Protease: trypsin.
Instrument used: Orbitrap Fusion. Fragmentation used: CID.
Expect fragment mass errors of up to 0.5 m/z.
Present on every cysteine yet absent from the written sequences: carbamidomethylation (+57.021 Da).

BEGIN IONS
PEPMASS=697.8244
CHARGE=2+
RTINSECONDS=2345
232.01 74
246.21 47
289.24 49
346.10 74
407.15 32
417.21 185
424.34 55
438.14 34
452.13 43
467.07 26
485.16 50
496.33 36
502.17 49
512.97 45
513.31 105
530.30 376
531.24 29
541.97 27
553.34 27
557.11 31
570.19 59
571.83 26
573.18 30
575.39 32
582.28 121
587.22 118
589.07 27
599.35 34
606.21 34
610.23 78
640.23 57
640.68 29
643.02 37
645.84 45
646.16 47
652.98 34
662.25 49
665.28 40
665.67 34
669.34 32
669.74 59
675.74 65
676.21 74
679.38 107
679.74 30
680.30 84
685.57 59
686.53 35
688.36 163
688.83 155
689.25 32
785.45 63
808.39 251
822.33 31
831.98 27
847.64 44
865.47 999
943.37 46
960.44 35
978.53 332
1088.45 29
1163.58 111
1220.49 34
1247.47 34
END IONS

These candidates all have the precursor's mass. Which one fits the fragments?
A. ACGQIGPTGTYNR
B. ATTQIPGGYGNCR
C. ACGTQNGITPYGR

A: ACGQIGPTGTYNR.

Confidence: 99%
Identified fragments:
m/z 865.47: y8
m/z 530.30: b5
m/z 978.53: y9
m/z 808.39: y7
m/z 417.21: b4
m/z 688.83: prec-H2O++
m/z 582.28: y11++
m/z 587.22: b6
m/z 1163.58: y11
m/z 513.31: b5-NH3
m/z 610.23: y5
m/z 232.01: b2
m/z 785.45: b8
m/z 570.19: b6-NH3
m/z 502.17: a5
m/z 943.37: b10
m/z 452.13: y3
m/z 960.44: y9-H2O
m/z 1220.49: b12
m/z 1088.45: b11-H2O
m/z 531.24: b5 M+1
m/z 553.34: y4